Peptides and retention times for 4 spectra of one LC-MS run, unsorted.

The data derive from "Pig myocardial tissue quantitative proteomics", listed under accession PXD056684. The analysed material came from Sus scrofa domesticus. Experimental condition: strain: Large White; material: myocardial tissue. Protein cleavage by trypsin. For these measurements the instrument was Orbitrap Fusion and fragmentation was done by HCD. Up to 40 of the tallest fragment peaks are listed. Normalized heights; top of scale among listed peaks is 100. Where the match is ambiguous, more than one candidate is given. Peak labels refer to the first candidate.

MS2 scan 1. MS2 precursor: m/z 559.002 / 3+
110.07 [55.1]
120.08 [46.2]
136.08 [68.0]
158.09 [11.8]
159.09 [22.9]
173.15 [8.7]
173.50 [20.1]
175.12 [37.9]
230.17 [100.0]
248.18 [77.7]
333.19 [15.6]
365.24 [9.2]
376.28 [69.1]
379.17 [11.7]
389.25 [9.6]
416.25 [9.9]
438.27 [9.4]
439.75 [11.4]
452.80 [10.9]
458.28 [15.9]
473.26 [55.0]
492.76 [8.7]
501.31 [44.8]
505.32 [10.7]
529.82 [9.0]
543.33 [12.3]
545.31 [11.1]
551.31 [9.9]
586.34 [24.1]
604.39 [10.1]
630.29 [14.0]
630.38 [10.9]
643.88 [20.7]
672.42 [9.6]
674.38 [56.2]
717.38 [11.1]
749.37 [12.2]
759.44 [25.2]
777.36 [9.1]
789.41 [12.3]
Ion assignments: y1 175.12, y3 389.25, y6 674.38, y7 789.41, y9++ 630.38, b1 416.25, b4++ 501.31, b5++ 529.82, b7++ 643.88, y1-NH3 158.09, immonium W 159.09, cleaved tag 230.17
Candidate sequences: {"[+229.1629]-WLK[+229.1629]DGVELTR": "99%"}
Elution time: 107.5 minutes

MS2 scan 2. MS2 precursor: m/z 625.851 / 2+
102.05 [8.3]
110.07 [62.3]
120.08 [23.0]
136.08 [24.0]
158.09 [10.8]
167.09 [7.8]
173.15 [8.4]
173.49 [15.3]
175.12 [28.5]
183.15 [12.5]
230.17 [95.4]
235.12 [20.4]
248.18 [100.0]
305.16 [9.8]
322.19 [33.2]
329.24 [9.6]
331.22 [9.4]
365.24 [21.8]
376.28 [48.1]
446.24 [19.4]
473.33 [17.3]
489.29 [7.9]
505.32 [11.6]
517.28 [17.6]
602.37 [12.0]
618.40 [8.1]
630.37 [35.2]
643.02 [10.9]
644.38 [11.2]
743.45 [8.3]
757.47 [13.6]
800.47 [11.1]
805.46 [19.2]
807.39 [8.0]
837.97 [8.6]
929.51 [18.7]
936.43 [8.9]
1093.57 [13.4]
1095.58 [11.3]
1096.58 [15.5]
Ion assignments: y1 175.12, y2 322.19, y7 805.46, b1 331.22, b2 446.24, b3 517.28, b4 630.37, b5 743.45, b6 800.47, b7 929.51, y1-NH3 158.09, y2-NH3 305.16, a3 489.29, a4 602.37, immonium E 102.05, immonium F 120.08, cleaved tag 230.17
Candidate sequences: {"[+229.1629]-TDALIGEFR": "99%"}
Elution time: 109.2 minutes

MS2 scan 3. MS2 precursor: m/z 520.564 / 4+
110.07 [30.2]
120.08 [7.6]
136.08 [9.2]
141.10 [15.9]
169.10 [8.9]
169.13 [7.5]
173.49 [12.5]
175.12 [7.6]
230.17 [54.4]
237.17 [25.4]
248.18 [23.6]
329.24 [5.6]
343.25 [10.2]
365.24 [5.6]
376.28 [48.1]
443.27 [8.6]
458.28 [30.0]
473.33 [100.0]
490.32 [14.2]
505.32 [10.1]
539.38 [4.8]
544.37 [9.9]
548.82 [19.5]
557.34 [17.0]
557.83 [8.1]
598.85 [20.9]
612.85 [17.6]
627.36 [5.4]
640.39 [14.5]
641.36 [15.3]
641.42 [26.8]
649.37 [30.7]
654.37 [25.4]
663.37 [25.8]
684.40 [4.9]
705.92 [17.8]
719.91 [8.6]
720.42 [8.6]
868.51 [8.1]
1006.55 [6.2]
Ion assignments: y1 376.28, y2 473.33, y2++ 237.17, y3 544.37, y4 641.42, b1 343.25, b2 458.28, b6++ 443.27, b8++ 548.82, b9++ 612.85, b10++ 663.37, b11++ 719.91, b4-H2O 640.39, b6-NH3 868.51, b10-H2O++ 654.37, internal PA-CO 141.10, internal PA 169.10, cleaved tag 230.17, b11++ iso1 720.42
Candidate sequences: {"[+229.1629]-LDVTARPNQTLPAPK[+229.1629]": "99%"}
Elution time: 82.8 minutes

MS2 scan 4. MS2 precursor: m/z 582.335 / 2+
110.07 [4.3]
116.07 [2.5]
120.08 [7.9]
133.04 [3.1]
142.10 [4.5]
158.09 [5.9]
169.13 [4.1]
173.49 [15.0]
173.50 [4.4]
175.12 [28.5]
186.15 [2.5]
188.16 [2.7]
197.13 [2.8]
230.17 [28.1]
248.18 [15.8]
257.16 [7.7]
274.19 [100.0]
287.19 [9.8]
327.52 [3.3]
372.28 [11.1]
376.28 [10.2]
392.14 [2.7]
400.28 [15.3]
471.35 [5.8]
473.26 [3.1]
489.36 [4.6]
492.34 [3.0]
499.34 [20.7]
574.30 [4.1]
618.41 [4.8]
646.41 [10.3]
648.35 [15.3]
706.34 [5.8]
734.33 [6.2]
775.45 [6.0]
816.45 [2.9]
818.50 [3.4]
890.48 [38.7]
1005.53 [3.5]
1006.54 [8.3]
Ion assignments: y1 175.12, y2 274.19, b1 287.19, b2 400.28, b3 499.34, b4 646.41, b5 775.45, b6 890.48, y1-NH3 158.09, y2-NH3 257.16, a2 372.28, a3 471.35, internal FED 392.14, immonium F 120.08, cleaved tag 230.17
Candidate sequences: {"[+229.1629]-GIVFEDVR": "99%"}
Elution time: 88.6 minutes